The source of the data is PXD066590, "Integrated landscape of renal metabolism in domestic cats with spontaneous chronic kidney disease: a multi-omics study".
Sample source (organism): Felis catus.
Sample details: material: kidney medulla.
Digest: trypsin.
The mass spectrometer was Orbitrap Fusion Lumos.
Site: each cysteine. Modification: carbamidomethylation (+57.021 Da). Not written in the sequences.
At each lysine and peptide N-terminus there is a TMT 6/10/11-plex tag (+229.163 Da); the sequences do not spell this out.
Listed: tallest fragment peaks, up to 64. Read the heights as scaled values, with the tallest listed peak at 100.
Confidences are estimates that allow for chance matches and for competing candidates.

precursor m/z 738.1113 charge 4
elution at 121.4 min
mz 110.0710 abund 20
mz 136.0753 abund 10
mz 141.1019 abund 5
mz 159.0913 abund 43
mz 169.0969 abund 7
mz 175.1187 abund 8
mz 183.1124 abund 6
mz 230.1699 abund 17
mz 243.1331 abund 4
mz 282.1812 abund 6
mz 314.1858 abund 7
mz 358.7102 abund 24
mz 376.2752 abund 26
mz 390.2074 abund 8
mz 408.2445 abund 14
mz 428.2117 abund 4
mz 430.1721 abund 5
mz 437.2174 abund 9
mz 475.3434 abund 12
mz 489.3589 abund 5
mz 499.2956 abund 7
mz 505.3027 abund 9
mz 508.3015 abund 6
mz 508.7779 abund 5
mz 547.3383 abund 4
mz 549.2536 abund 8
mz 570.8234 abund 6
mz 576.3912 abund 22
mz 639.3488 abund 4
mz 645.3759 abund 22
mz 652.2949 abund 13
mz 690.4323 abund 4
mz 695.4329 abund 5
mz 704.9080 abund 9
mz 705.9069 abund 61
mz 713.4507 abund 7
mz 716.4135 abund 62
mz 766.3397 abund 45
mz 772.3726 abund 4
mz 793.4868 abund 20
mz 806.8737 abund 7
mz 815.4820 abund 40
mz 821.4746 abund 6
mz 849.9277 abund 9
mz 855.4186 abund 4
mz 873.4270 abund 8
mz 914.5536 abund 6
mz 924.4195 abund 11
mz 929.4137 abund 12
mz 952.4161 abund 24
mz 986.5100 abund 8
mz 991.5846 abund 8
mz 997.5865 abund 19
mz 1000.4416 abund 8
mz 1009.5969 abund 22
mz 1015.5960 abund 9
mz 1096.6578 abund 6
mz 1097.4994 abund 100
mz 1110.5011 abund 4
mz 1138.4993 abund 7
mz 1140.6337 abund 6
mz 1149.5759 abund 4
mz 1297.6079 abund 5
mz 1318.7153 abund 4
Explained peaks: y1 +K 376.2752, y2 +V 475.3434, y3 +T 576.3912, y4 +H 713.4507, y7 +PAQ 1009.5969, y7++ 505.3027, y8 +M 1140.6337, y8++ 570.8234, y9++ +H 639.3488, y12++ +EEY 849.9277, y16++ 1149.5759, b3 +CFD 652.2949, b4 +N 766.3397, b5 +W 952.4161, b6 +W 1138.4993, y4-H2O 695.4329, y7-H2O 991.5846, a5 924.4195, a6 1110.5011, int. EYH 430.1721, imm. H 110.0710, imm. Y 136.0753, imm. W 159.0913, tag ion 230.1699
Match: CFDNWWLEEYHMPAQHTVK, 0.99
Formula: C130[13C]8H195N31[15N]2O35S2 | Monoisotopic mass: 2948.4144 Da | Intensity explained: 38% | Backbone bonds with an ion: 12 of 18 | Organism: Felis catus | Measured neutral mass: 2948.416 Da | Order not fixed by the main ion series: C1-D3, E8-Y10, P13-Q15
Probably co-isolated: TVTNAVVTVPAYFNDSQR, charge 3, m/z 737.72; its peaks: y1 175.1187, y3 390.2074, b4 645.3759, b5 716.4135, b6 815.4820, b7 914.5536, y7 929.4137, y8 1000.4416, b8 1015.5960, y9 1097.4994, y11 1297.6079